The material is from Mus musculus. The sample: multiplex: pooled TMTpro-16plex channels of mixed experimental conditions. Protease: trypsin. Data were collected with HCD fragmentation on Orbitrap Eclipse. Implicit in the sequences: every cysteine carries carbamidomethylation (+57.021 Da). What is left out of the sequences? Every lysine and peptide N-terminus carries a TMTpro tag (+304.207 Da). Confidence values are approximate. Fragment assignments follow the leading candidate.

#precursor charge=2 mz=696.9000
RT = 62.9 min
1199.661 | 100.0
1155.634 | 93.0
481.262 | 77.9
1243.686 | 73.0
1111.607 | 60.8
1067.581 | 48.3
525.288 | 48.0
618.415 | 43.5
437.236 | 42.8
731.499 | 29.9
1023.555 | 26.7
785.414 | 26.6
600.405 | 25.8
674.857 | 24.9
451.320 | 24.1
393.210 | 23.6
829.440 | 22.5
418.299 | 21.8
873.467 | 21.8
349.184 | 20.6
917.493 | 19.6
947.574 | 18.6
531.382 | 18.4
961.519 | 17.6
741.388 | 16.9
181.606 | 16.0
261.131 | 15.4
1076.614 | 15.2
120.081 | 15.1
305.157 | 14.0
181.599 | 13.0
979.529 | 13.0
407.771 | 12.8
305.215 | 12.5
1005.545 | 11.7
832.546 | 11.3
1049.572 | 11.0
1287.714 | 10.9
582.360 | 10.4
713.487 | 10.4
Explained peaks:
| m/z | ion |
|---|---|
| 418.299 | b1 |
| 531.382 | b2 |
| 618.415 | b3 |
| 731.499 | b4 |
| 832.546 | b5 |
| 947.574 | b6 |
| 1076.614 | b7 |
| 600.405 | b3-H2O |
| 713.487 | b4-H2O |
| 1243.686 | b9-H2O |
| 305.215 | intact tag |
Candidate peptides: {"LISLTDENAL": "99%"}
Modifications: only the fixed ones | Elemental formula: C55[13C]7H106N12[15N]2O21 | Precursor error: +1.6 ppm | Cleavages seen: 7 of 9 | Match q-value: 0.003 | Protein match: Endoplasmin (Hsp90b1, P08113) | Position in protein: 117-126 | Termini: one end was not made by the enzyme | Residues the ladder does not order: N8-L10